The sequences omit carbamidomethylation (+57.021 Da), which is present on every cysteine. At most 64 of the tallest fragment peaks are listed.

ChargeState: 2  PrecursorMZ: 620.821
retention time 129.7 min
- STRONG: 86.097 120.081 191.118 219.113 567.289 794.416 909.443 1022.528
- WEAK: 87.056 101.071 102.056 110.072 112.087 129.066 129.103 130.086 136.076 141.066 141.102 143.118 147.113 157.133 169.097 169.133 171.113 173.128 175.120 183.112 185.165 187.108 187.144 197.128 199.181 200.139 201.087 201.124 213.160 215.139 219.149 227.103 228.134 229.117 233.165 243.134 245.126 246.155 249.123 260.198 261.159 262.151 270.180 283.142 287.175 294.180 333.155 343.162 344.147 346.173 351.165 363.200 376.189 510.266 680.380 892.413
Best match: AFLDNLGFTSR - firm
Modifications: none | Formula: C56H85N15O17 | Share of listed intensity explained: 69% | Neutral mass: 1239.627 Da | Order not fixed by the main ion series: A1-F2
Peak labels: {"175.120": "y1", "262.151": "y2", "363.200": "y3", "510.266": "y4", "567.289": "y5", "680.380": "y6", "794.416": "y7", "909.443": "y8", "1022.528": "y9", "219.113": "b2", "245.126": "y2-NH3", "346.173": "y3-NH3", "892.413": "y8-NH3", "191.118": "a2", "143.118": "int LG-CO", "171.113": "int LG", "200.139": "int NL-CO", "201.124": "int LD-CO", "228.134": "int NL", "229.117": "int LD", "233.165": "int FL-CO", "249.123": "int FT", "261.159": "int FL", "343.162": "int LDN", "376.189": "int FLD", "86.097": "L/I immonium", "87.056": "N immonium", "112.087": "R-NH3 immonium", "120.081": "F immonium"}

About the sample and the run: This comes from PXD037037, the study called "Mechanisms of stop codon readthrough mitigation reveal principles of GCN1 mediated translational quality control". Species in the dataset: Caenorhabditis elegans and Homo sapiens. Enzyme used for proteolysis: trypsin. For these measurements the instrument was Q Exactive HF and fragmentation was done by HCD.